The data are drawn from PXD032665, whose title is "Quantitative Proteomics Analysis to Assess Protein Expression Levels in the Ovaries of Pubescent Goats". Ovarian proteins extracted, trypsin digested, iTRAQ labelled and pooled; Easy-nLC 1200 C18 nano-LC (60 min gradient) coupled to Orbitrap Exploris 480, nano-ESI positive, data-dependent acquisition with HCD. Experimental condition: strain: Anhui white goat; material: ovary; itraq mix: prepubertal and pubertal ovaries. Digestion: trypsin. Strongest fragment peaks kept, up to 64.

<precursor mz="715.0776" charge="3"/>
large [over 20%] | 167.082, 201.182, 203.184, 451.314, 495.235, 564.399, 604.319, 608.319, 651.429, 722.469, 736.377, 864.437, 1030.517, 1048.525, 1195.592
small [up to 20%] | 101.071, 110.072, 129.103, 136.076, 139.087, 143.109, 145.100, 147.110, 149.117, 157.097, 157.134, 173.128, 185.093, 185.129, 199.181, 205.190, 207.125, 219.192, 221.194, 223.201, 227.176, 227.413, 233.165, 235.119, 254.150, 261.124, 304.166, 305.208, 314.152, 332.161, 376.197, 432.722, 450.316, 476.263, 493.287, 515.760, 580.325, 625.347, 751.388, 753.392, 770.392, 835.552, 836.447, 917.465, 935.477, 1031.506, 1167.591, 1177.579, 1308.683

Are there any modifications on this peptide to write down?
Affirmative: acetylation on the N-terminus and an iTRAQ 8-plex tag on K16.

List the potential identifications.
[Acetyl]-AFPHLQQPSFLLASLK[iTRAQ8plex], confident

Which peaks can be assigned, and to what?
Imm-Q (101.071), Imm-H (110.072), int PS-28 (157.097), int LA-28 (157.134), int PS-18 (167.082), int PS (185.093), int LA (185.129), int LL-28 (199.181), int PH-28 (207.125), int LL (227.176), int PH (235.119), b2 (261.124), int PSF-18 (314.152), int PSF (332.161), b7^2+ (432.722), y1 (451.314), int PHLQ (476.263), b4 (495.235), b9-18^2+ (515.760), y2 (564.399), a5 (580.325), int PHLQQ (604.319), b5 (608.319), y3 (651.429), y4 (722.469), b6 (736.377), y5 (835.552), b7 (864.437), b9-18 (1030.517), b9-17 (1031.506), b9 (1048.525), a10 (1167.591), b10-18 (1177.579), b10 (1195.592), b11 (1308.683)